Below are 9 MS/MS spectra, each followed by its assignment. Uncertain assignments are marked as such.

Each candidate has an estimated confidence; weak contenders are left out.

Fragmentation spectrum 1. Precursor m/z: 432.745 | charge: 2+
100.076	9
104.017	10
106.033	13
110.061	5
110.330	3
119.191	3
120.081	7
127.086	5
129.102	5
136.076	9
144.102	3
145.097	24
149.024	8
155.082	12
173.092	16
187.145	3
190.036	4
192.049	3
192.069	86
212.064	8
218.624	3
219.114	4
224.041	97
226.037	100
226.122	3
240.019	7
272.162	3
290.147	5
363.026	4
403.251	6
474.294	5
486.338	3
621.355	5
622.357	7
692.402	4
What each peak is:
120.081: imm F
129.102: y1-H2O
145.097: a2
155.082: b2-H2O
173.092: b2
226.122: b3-H2O
272.162: y2-H2O
403.251: y3
474.294: y4
621.355: y5
692.402: y6
ID: ATAFAIE[+14.0157]K [medium, 75%]

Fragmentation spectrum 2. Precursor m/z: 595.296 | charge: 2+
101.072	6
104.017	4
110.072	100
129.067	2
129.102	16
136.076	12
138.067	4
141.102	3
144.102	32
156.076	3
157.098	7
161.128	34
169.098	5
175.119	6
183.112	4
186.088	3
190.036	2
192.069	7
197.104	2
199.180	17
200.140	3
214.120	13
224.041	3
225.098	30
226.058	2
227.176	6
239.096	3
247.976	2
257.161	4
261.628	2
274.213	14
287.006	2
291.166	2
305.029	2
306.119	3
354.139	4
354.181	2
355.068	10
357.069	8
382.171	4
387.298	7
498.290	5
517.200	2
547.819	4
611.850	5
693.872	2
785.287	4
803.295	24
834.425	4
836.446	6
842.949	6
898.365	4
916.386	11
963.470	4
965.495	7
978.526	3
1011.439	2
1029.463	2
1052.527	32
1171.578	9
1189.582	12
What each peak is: none
ID: not identified

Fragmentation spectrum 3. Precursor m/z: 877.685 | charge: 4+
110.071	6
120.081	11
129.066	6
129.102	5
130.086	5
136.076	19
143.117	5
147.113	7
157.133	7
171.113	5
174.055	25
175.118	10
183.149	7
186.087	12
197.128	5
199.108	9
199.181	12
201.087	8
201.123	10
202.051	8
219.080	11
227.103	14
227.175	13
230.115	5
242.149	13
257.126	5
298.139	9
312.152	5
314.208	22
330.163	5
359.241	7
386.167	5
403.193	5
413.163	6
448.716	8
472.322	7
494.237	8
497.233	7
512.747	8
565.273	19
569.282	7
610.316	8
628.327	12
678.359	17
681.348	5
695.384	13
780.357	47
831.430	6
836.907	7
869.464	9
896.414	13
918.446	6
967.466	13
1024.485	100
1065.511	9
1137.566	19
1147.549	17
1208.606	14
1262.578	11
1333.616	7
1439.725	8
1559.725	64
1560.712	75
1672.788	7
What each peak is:
110.071: imm H
129.066: internal-AG
136.076: imm Y
143.117: internal-GL-CO
171.113: internal-GL
175.118: y1
186.087: internal-AGG
199.108: internal-PE-CO
199.181: internal-IL-CO
201.087: internal-AE
201.123: internal-SI
227.103: internal-PE
227.175: internal-IL
242.149: internal-AGL
257.126: internal-AGGA
298.139: internal-PEA
312.152: internal-ESI-H2O
314.208: internal-SIL
330.163: internal-ESI
359.241: y3
403.193: internal-ALW[+31.9898]
413.163: internal-PEAD
448.716: b8++
472.322: y4
494.237: b5
512.747: b10++
565.273: b6
569.282: b11++
678.359: b7
780.357: y13++
836.907: y14++
869.464: y7
896.414: b8
967.466: b9
1024.485: b10
1137.566: b11
1147.549: y9
1208.606: b12
1262.578: y10
1333.616: y11
1559.725: y13
1672.788: y14
ID: HAGDIALW[+31.9898]AGLAGGAESILIPEADYDMHEIIAR [fairly high, 90%]

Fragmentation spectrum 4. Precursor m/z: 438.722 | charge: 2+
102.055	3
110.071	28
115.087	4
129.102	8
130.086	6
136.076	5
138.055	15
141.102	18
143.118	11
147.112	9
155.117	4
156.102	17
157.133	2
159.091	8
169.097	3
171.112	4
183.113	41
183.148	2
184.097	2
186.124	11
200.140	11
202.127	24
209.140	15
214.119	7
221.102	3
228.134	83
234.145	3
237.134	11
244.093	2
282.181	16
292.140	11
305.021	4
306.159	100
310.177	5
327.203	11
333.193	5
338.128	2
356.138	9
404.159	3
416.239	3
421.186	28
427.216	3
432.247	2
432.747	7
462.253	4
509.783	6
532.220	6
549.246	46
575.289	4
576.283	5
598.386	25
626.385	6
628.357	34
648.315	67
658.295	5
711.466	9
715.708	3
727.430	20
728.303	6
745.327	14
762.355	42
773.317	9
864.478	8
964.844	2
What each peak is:
186.124: internal-NV-CO
200.140: a2
214.119: internal-NV
228.134: b2
244.093: internal-QD
306.159: y2
310.177: b3-NH3
327.203: b3
404.159: y3-NH3
421.186: y3
532.220: y4-NH3
549.246: y4
648.315: y5
745.327: y6-NH3
762.355: y6
ID: LNVQDMR via the M+1 peak [fairly high, 90%]

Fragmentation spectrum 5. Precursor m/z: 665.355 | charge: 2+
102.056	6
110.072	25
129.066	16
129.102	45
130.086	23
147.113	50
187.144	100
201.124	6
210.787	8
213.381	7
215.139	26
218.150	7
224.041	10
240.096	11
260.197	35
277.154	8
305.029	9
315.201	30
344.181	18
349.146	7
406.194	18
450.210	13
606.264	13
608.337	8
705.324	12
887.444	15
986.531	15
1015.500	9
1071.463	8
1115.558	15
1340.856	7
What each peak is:
102.056: imm E
129.102: y1-H2O
130.086: y1-NH3
147.113: y1
187.144: a2
201.124: y2-NH3
215.139: b2
218.150: y2
315.201: y3
344.181: b3
887.444: y8
986.531: y9
1015.500: b9
1115.558: y10
ID: TIEVSAE[+14.0157]RDPAK [very low, 35%]; TIEVSAER[+14.0157]DPAK [very low, 30%]; TIEVSAERD[+14.0157]PAK [very low, 20%]
Same sequence; the site is what is uncertain.

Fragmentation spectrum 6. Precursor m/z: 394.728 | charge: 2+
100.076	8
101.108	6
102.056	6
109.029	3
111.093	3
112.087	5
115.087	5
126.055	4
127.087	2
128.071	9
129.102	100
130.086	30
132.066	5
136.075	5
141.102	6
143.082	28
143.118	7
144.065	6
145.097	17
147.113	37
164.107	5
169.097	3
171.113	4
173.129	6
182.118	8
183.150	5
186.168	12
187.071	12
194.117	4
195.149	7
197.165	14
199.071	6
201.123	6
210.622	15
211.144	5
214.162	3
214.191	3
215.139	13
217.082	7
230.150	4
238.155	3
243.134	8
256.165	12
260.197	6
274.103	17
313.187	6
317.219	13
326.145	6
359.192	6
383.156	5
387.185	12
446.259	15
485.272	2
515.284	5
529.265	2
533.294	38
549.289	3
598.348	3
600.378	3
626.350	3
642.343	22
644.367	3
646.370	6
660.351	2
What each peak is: none
ID: none found

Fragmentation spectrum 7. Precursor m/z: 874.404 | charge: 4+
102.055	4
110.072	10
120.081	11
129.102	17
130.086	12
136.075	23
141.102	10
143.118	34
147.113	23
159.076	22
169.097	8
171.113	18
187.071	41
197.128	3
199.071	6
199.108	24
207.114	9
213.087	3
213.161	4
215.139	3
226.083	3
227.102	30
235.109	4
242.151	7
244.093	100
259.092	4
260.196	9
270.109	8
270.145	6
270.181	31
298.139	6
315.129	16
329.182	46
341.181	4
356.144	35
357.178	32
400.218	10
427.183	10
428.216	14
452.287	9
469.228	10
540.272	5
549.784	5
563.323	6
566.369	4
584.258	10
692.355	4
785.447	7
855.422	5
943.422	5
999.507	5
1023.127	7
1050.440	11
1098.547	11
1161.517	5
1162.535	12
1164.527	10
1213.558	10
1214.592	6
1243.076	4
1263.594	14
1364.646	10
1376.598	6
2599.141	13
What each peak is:
102.055: imm E
110.072: imm H
129.102: y1-H2O
130.086: y1-NH3
136.075: imm Y
141.102: internal-AP-CO
143.118: internal-GI-CO
147.113: y1
159.076: a2
169.097: internal-AP
171.113: internal-GI
187.071: b2
199.108: internal-PE-CO
226.083: b3-H2O
227.102: internal-PE
242.151: internal-AGI
244.093: b3
259.092: internal-EE
260.196: y2
298.139: internal-APE
329.182: a4
356.144: internal-PEE
357.178: b4
400.218: a5
427.183: internal-APEE
428.216: b5
469.228: internal-PEEI
549.784: y9++
563.323: y5
584.258: internal-PEEID
692.355: y6
855.422: y7
943.422: y16++
1023.127: y26+++
1098.547: y9
1213.558: y10
2599.141: y22
ID: DAGIAPEEIDYINAHGTSTYYN[+0.9840]DKYETMAIK [fairly high, 85%]

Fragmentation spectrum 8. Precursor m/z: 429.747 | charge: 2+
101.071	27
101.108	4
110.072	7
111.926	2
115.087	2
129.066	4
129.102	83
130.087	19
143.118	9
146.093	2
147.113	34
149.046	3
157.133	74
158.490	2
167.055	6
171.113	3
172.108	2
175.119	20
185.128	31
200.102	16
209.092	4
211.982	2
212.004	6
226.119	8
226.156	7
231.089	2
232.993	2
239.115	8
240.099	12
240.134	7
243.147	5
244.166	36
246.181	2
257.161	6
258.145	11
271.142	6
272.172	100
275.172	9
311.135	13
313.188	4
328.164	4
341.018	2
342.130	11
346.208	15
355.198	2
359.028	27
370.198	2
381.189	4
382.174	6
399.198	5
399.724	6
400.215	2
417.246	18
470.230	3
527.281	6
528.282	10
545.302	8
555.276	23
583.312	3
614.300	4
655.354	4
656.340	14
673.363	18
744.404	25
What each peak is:
101.071: imm Q
101.108: imm K
129.102: y1-H2O
130.087: y1-NH3
147.113: y1
157.133: a2
185.128: b2
257.161: y2-H2O
258.145: y2-NH3
271.142: internal-QAA
275.172: y2
313.188: b3
328.164: internal-AQQ
346.208: y3
399.198: internal-AQQA
400.215: y4-NH3
417.246: y4
528.282: y5-NH3
545.302: y5
583.312: b6
656.340: y6-NH3
673.363: y6
744.404: y7
ID: LAQQAAQK via the M+1 peak [high, 99%]

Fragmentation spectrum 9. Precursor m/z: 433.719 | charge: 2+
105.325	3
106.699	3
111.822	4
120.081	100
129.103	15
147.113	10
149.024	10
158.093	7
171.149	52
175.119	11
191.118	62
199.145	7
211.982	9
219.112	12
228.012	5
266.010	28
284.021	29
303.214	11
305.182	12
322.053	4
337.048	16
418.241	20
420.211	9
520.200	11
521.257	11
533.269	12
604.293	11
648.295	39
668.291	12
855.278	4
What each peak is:
129.103: y1-H2O
147.113: y1
171.149: a2
199.145: b2
305.182: y3
420.211: y4
521.257: y5
604.293: y6-CH4SO
668.291: y6
ID: VVM[+15.9949]TN[+0.9840]GTK [fairly high, 90%]

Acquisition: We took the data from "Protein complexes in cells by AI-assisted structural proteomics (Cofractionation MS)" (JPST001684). The origin of the sample is Bacillus subtilis subsp. subtilis str. 168. Peptides were generated by digestion with trypsin. Instrument | Q Exactive.